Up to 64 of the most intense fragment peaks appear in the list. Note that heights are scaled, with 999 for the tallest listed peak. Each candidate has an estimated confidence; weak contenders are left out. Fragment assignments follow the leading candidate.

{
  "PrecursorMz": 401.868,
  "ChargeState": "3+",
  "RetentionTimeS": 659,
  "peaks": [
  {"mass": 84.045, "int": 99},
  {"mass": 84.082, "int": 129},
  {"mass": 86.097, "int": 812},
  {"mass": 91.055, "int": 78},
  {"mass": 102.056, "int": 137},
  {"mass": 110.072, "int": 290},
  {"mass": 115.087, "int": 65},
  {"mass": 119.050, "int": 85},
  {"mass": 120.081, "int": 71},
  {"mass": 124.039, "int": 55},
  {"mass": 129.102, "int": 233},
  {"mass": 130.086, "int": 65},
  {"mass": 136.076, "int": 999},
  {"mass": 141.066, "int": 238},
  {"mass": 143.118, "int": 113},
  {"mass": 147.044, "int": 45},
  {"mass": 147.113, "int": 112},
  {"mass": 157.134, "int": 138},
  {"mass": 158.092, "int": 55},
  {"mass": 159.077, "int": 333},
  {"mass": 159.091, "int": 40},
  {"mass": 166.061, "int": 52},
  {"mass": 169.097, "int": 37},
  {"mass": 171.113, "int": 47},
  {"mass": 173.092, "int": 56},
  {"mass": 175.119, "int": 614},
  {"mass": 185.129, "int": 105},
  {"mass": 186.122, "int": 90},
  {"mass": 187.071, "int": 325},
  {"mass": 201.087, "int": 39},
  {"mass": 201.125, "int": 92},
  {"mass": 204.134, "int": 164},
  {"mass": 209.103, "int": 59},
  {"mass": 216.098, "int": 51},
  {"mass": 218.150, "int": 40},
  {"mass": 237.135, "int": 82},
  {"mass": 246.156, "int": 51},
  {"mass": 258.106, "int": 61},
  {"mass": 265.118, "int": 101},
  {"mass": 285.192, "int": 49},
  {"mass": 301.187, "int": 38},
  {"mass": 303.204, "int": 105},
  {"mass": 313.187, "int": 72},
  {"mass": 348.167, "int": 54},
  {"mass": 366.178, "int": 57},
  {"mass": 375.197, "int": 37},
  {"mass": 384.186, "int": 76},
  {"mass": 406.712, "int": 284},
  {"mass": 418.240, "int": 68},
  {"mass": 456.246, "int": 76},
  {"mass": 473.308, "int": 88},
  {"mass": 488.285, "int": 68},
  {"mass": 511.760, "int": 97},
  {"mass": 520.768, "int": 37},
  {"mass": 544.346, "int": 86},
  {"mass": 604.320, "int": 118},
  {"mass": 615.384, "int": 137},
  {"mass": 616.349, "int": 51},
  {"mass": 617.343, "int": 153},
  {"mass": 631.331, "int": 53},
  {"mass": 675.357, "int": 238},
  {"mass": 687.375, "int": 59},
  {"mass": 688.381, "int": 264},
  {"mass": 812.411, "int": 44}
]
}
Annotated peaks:
175.119,y1 +R
418.240,y3 +KD
604.320,y4 +W
675.357,y5 +A
812.411,y6 +H
406.712,y6^2+
456.246,y7^2+ +V
520.768,y8^2+ +E
158.092,y1-NH3
511.760,y8-H2O^2+
265.118,a2
348.167,internal EVH-H2O
366.178,internal EVH
84.045,imm(E-H2O)
84.082,imm(K-NH3)
102.056,imm(E)
110.072,imm(H)
136.076,imm(Y)
159.091,imm(W)
Rank 1: YEVHAWKDR
Match confidence: 0.99
Not ruled out: none in contention
PTMs: none; Elemental formula: C55H78N16O15; Calculated monoisotopic mass: 1202.5833 Da; Bond coverage: 7 of 8; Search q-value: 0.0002; Measured neutral mass: 1202.582 Da; Stretches of unproven order: K7-D8

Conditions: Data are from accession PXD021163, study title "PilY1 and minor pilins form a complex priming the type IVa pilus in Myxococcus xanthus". Organism(s): Myxococcus xanthus DK 1622. Enzyme used for proteolysis: trypsin. The instrument in this experiment was Q Exactive.